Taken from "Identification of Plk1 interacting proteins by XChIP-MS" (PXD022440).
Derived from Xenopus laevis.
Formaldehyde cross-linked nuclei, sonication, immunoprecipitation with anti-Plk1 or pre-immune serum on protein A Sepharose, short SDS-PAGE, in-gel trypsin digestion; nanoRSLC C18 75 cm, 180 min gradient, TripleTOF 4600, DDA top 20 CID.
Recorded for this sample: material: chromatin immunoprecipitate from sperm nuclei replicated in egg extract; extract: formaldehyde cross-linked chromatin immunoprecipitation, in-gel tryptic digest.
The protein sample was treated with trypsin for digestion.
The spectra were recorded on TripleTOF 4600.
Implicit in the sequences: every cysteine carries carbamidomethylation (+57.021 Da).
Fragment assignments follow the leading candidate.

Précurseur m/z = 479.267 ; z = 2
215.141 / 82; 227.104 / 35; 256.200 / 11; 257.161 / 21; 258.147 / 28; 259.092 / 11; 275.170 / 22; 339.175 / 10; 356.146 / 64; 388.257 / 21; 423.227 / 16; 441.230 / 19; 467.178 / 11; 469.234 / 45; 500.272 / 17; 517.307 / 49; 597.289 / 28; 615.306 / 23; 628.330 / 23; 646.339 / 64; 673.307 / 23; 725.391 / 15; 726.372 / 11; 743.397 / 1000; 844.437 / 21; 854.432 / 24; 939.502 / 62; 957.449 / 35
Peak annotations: 275.170 y2 +QK, 388.257 y3 +I, 517.307 y4 +E, 646.339 y5 +E, 743.397 y6 +P, 844.437 y7 +T, 215.141 b2 +LT, 441.230 b4 +PE, 257.161 y2-H2O, 258.147 y2-NH3, 500.272 y4-NH3, 628.330 y5-H2O, 725.391 y6-H2O, 726.372 y6-NH3, 423.227 b4-H2O, 227.104 internal-PE, 259.092 internal-EE, 356.146 internal-PEE, 597.289 internal-PEEIQ
Proposed sequence: LTPEEIQK
Posterior probability: 99%
Lower-ranked matches: none found
Theoretical neutral mass: 956.5179 Da; Bond coverage: 6 of 7; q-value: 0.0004; Measured neutral mass: 956.519 Da